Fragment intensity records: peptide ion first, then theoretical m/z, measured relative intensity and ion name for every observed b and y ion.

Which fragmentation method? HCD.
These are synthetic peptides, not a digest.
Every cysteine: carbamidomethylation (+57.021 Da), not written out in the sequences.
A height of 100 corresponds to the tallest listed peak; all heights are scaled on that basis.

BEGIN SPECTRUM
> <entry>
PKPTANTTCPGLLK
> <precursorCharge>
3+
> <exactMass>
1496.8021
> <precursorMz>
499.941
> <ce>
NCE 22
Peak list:
147.113; 13% [y1]
226.155; 29% [b2]
260.197; 5% [y2]
264.181; 11% [y5++]
305.171; 5% [b6++]
344.197; 11% [y6++]
355.695; 13% [b7++]
394.720; 18% [y7++]
406.219; 18% [b8++]
430.302; 2% [y4]
445.244; 11% [y8++]
486.234; 16% [b9++]
495.293; 4% [b5]
502.266; 4% [y9++]
527.355; 93% [y5]
609.336; 15% [b6]
619.814; 9% [b12++]
636.834; 27% [y12++]
676.356; 7% [b13++]
687.386; 100% [y6]
700.882; 7% [y13++]
710.383; 9% [b7]
788.433; 42% [y7]
811.431; 11% [b8]
889.481; 16% [y8]
971.461; 2% [b9]
END SPECTRUM

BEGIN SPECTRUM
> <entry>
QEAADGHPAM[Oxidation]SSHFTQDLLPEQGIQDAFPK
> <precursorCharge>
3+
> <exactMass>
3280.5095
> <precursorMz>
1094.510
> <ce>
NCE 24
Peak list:
244.166; 14% [y2]
462.271; 7% [y4]
615.312; 7% [y11++]
709.290; 11% [b7]
856.360; 7% [b16++]
913.874; 18% [b17++]
970.416; 39% [b18++]
1026.958; 93% [b19++]
1229.616; 100% [y11]
1287.121; 14% [y23++]
1342.700; 14% [y12]
1455.784; 7% [y13]
1519.683; 7% [b28++]
END SPECTRUM

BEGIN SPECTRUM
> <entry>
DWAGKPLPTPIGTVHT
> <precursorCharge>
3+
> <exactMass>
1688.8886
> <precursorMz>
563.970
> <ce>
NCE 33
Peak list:
120.066; 4% [y1]
257.124; 62% [y2]
302.114; 100% [b2]
328.164; 2% [b6++]
356.193; 9% [y3]
362.703; 72% [y7++]
373.151; 16% [b3]
384.706; 1% [b7++]
413.227; 3% [y8++]
430.172; 8% [b4]
433.232; 7% [b8++]
457.241; 7% [y4]
461.753; 11% [y9++]
483.756; 2% [b9++]
514.262; 62% [y5]
518.295; 2% [y10++]
566.822; 6% [y11++]
627.346; 25% [y6]
630.869; 4% [y12++]
655.320; 4% [b6]
659.380; 7% [y13++]
694.898; 21% [y14++]
724.399; 87% [y7]
768.404; 27% [b7]
825.446; 9% [y8]
922.499; 29% [y9]
966.504; 12% [b9]
1035.583; 2% [y10]
1132.636; 20% [y11]
END SPECTRUM

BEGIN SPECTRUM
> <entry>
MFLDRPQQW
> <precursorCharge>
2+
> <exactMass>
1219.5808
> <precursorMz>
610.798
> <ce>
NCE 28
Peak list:
205.097; 18% [y1]
279.116; 55% [b2]
333.156; 9% [y2]
392.200; 7% [b3]
444.723; 2% [b7++]
471.743; 2% [y7++]
507.227; 2% [b4]
508.753; 12% [b8++]
545.277; 4% [y8++]
558.267; 10% [y4]
663.328; 17% [b5]
714.368; 12% [y5]
760.381; 1% [b6]
829.395; 41% [y6]
888.440; 22% [b7]
942.479; 100% [y7]
1016.498; 24% [b8]
1089.548; 26% [y8]
END SPECTRUM

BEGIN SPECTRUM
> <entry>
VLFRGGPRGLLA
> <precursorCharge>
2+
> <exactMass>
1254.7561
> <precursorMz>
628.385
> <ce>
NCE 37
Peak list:
203.139; 39% [y2]
213.160; 53% [b2]
360.228; 3% [b3]
442.267; 42% [b8++]
448.775; 11% [y9++]
470.777; 16% [b9++]
516.329; 17% [b4]
522.309; 15% [y10++]
527.319; 20% [b10++]
573.351; 4% [b5]
578.851; 11% [y11++]
583.861; 29% [b11++]
626.398; 12% [y6]
630.372; 16% [b6]
683.420; 19% [y7]
740.441; 100% [y8]
896.542; 6% [y9]
END SPECTRUM

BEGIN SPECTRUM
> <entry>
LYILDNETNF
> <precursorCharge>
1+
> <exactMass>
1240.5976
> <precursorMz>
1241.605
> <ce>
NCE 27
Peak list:
277.155; 92% [b2]
280.129; 12% [y2]
381.177; 16% [y3]
390.239; 100% [b3]
503.323; 15% [b4]
510.219; 7% [y4]
618.350; 33% [b5]
624.262; 13% [y5]
732.393; 18% [b6]
739.289; 8% [y6]
852.373; 21% [y7]
861.435; 66% [b7]
962.483; 19% [b8]
965.457; 12% [y8]
1076.526; 11% [b9]
1128.521; 3% [y9]
END SPECTRUM

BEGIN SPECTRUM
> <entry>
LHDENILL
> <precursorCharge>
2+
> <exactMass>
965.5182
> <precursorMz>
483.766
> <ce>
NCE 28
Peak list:
132.102; 20% [y1]
245.186; 14% [y2]
251.150; 4% [b2]
305.135; 2% [b5++]
361.677; 2% [b6++]
366.177; 2% [b3]
495.220; 2% [b4]
609.263; 50% [b5]
722.347; 100% [b6]
835.431; 12% [b7]
853.441; 1% [y7]
END SPECTRUM

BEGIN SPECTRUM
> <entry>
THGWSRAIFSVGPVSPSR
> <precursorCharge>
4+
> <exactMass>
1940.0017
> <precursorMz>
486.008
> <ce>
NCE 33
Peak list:
175.119; 14% [y1]
180.106; 9% [y3++]
223.622; 5% [y4++]
239.114; 35% [b2]
262.151; 7% [y2]
296.135; 5% [b3]
321.682; 19% [y6++]
350.193; 5% [y7++]
359.204; 41% [y3]
363.178; 2% [b6++]
381.861; 2% [b10+++]
398.696; 7% [b7++]
446.236; 100% [y4]
455.238; 15% [b8++]
466.242; 2% [b13+++]
528.276; 3% [b15+++]
528.772; 22% [b9++]
545.304; 40% [y5]
572.288; 52% [b10++]
621.823; 5% [b11++]
642.357; 17% [y6]
650.333; 52% [b12++]
699.378; 12% [y7]
725.348; 1% [b6]
796.385; 2% [b7]
909.469; 4% [b8]
1056.537; 3% [b9]
1143.569; 4% [b10]
1299.659; 2% [b12]
END SPECTRUM

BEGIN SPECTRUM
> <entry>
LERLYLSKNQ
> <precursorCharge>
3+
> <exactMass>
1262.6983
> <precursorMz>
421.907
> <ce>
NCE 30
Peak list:
147.076; 19% [y1]
195.111; 6% [y3++]
243.134; 7% [b2]
261.119; 58% [y2]
295.169; 9% [y5++]
338.195; 4% [b5++]
389.214; 20% [y3]
399.235; 38% [b3]
476.246; 100% [y4]
502.300; 3% [b8++]
511.293; 20% [y8++]
512.319; 34% [b4]
559.322; 10% [b9++]
575.814; 63% [y9++]
589.330; 31% [y5]
675.382; 95% [b5]
752.394; 4% [y6]
788.466; 6% [b6]
875.499; 7% [b7]
END SPECTRUM